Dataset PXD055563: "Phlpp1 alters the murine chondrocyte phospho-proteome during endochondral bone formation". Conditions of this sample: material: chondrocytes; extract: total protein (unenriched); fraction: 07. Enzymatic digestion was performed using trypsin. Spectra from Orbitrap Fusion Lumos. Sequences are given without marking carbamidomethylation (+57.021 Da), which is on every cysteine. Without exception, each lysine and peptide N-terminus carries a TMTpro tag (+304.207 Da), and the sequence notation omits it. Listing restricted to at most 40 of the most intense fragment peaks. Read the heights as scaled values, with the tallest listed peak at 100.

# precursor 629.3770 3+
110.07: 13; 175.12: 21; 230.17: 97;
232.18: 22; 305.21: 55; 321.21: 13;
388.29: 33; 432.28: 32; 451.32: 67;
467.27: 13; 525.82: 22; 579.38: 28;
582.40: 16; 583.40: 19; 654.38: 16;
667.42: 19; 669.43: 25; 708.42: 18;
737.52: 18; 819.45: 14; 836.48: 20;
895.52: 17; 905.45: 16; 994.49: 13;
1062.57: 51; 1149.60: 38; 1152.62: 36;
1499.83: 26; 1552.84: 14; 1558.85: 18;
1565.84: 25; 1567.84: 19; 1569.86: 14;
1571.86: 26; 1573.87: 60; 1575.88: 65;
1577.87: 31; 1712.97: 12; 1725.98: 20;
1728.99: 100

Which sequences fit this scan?
KSPEQEQK
Estimated probability: 0.99
Other possibilities: none close

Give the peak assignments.
- 451.32: y1
- 579.38: y2
- 708.42: y3
- 836.48: y4
- 1062.57: y6
- 1149.60: y7
- 737.52: b1
- 525.82: b4++
- 654.38: b6++
- 819.45: y4-NH3
- 305.21: intact tag

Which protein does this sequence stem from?
Surfeit locus protein 6 (Surf6, P70279), residues 54 to 61.

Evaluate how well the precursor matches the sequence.
The expected m/z is 629.3770, making the error +0.1 ppm.

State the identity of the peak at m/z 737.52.
mz=737.52; ion=b1; description=the first residue (K), charge 1+

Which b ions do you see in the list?
b1, b4 and b6.